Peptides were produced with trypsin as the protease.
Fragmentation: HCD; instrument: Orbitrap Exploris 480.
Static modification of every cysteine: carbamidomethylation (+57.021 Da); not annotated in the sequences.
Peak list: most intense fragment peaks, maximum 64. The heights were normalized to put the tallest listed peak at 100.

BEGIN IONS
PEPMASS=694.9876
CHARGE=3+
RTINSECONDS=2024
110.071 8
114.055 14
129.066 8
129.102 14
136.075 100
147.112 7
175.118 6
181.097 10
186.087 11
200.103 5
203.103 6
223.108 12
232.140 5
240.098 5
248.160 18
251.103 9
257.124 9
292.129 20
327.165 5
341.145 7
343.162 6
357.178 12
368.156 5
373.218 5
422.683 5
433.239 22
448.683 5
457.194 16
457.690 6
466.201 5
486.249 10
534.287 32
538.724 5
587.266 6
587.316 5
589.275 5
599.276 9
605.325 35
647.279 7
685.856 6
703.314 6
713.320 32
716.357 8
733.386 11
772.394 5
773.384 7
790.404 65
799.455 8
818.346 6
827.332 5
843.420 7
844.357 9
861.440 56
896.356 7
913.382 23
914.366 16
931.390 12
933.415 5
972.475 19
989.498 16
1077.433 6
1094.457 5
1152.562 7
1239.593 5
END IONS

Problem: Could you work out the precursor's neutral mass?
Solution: 2081.941 Da. Working: subtract the proton mass 1.00728 from the m/z, then multiply by 3.

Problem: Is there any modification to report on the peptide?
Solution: Yes. Mods: acetylation on the N-terminus.

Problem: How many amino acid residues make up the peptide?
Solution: 19 amino acid residues.

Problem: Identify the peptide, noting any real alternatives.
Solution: [Acetyl]-ADNKQNMSYQAGQATGQTK, 99%

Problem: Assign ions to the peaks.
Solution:
136.075 → Y immonium
790.404 → y8
861.440 → y9
605.325 → y6
534.287 → y5
713.320 → b6
913.382 → b8-H2O
433.239 → y4
292.129 → internal YQ
972.475 → y10-NH3
248.160 → y2
914.366 → b8-NH3
457.194 → b8-H2O++
989.498 → y10
114.055 → b1
129.102 → y1-H2O
931.390 → b8
223.108 → internal SY-CO
733.386 → y7
186.087 → internal GQ
486.249 → y10-H2O++
599.276 → b5
251.103 → internal SY
257.124 → internal QAG
844.357 → b7
716.357 → y7-NH3
129.066 → internal AG
773.384 → y8-NH3
647.279 → b11++
147.112 → y1
1152.562 → y11
1077.433 → b9-NH3
457.690 → b8-NH3++
827.332 → b7-NH3
1094.457 → b9
422.683 → b7++
200.103 → internal QA
772.394 → y8-H2O
1239.593 → y12
587.316 → y6-H2O
466.201 → b8++
538.724 → b9-H2O++

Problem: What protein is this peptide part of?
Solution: (rape) hypothetical protein (DARMORV10_C03P40070.1, A0A816I6W5, Brassica napus), residues 2 to 20 (shared; other genes: 1).